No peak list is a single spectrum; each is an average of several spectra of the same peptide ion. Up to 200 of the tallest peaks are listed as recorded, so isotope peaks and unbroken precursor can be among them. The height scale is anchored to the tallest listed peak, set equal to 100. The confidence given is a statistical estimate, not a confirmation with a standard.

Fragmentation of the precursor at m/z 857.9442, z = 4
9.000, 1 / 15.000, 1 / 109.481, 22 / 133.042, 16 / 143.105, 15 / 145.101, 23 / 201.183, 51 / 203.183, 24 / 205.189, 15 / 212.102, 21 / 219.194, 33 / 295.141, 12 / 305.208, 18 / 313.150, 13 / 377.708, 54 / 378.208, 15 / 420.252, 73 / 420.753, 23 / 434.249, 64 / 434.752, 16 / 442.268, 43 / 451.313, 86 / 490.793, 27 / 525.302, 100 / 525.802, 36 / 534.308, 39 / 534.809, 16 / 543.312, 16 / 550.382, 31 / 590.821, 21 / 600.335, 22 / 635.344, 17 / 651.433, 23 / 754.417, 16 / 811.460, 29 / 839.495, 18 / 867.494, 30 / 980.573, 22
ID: (+304.21)-HTGPGILSMANAGPNTN(+0.98)GSQFFIC(+57.02)TVK(+304.21)
Chance of being right: 55%
Close rivals: (+304.21)-HTGPGILSMANAGPN(+0.98)TNGSQFFIC(+57.02)TVK(+304.21) 10%; (+304.21)-HTGPGILSMAN(+0.98)AGPNTNGSQFFIC(+57.02)TVK(+304.21) 10%; (+304.21)-HTGPGILSMANAGPNTNGSQ(+0.98)FFIC(+57.02)TVK(+304.21) 10%
Same sequence; the site is what is uncertain.
Marked peaks (top candidate): 451.313 [y1]; 550.382 [y2]; 651.433 [y3]; 811.460 [y4]; 442.268 [b1]; 543.312 [b2]; 600.335 [b3]; 754.417 [b5]; 377.708 [b5++]; 867.494 [b6]; 434.249 [b6++]; 980.573 [b7]; 490.793 [b7++]; 534.308 [b8++]; 635.344 [b10++]; 525.302 [b2-H2O]; 590.821 [b9-H2O++]; 839.495 [a6]; 212.102 [PN internal]; 295.141 [FF internal]; 313.150 [PNT internal]; 133.042 [C(cam) immonium]; 305.208 [tag ion]; 378.208 [b5++ M+1]; 434.752 [b6++ M+1]; 534.809 [b8++ M+1]

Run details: The sample derives from Arabidopsis thaliana. Fragmentation: HCD.